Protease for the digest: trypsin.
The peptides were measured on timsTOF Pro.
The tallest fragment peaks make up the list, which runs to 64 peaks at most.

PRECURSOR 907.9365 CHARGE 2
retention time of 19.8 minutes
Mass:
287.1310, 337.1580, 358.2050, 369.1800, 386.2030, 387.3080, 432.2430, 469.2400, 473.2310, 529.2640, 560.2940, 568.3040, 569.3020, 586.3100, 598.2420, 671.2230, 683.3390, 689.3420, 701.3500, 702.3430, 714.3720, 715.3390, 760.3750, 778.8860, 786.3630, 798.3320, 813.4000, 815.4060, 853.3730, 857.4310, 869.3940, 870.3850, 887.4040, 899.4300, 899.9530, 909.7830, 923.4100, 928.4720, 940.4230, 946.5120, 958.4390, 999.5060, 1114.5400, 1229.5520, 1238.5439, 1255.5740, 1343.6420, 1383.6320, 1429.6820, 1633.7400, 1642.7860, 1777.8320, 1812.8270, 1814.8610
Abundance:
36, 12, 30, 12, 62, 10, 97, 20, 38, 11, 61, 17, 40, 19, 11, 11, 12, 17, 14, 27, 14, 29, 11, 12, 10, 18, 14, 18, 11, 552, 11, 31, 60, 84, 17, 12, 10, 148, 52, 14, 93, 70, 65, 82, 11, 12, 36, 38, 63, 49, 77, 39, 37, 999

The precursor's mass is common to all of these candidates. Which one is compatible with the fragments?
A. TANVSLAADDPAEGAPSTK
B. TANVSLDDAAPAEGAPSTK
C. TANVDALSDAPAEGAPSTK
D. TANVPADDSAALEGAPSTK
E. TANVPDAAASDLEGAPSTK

The peptide is TANVSLDDAAPAEGAPSTK (B). Counting the matched b and y ions gives 16 for A, 21 for B, 15 for C, 11 for D and 11 for E.

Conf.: 0.99
Matched peaks: b3 (287.1310), a4 (358.2050), b4-NH3 (369.1800), b4 (386.2030), y4 (432.2430), b5 (473.2310), y6 (560.2940), b6-H2O (568.3040), b6 (586.3100), b7-H2O (683.3390), y7 (689.3420), b7 (701.3500), y15 2+ (715.3390), y8 (760.3750), y9 (857.4310), b9-H2O (869.3940), b9-NH3 (870.3850), b9 (887.4040), precursor-NH3 2+ (899.4300), y10 (928.4720), b10-H2O (940.4230), b10 (958.4390), y11 (999.5060), y12 (1114.5400), y13 (1229.5520), b13-NH3 (1238.5439), b13 (1255.5740), b15 (1383.6320), y15 (1429.6820), y17 (1642.7860), precursor (1814.8610)